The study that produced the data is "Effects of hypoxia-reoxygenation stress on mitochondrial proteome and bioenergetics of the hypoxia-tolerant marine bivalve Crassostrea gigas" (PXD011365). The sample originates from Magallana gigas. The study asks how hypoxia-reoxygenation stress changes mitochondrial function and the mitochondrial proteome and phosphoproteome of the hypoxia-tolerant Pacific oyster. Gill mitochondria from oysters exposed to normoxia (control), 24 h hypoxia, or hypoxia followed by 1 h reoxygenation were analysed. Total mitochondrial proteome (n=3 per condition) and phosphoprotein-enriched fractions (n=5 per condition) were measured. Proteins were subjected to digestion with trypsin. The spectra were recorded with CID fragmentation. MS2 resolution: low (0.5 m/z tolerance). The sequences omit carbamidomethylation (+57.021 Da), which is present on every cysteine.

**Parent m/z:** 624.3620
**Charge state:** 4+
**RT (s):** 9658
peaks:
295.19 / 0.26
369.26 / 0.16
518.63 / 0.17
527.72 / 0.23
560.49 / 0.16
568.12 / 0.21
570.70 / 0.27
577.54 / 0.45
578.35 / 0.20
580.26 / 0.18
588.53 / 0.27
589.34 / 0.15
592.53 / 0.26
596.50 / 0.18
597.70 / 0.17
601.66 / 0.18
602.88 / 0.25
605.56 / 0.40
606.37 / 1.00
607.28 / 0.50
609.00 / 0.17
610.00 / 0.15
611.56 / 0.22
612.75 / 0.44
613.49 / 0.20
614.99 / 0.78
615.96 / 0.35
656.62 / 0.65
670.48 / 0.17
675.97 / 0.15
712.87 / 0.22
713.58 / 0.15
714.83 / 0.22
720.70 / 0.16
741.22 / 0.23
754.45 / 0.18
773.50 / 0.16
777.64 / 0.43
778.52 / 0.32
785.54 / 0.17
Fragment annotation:
y5++	295.19
y7 +PV	785.54
y10++ +VIR	577.54
y11++ +A	612.75
y12++ +S	656.62
y13++ +L	712.87
b14++	777.64
Suggested sequence: SFAYFPLLMLSAVIRPVTLTVR
Estimated confidence: near certain
Modifications: none | Formula: C119H192N28O28S | Calculated mass: 2493.4182 Da | Backbone bonds with an ion: 7 of 21 | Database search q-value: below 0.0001 | Observed mass: 2493.419 Da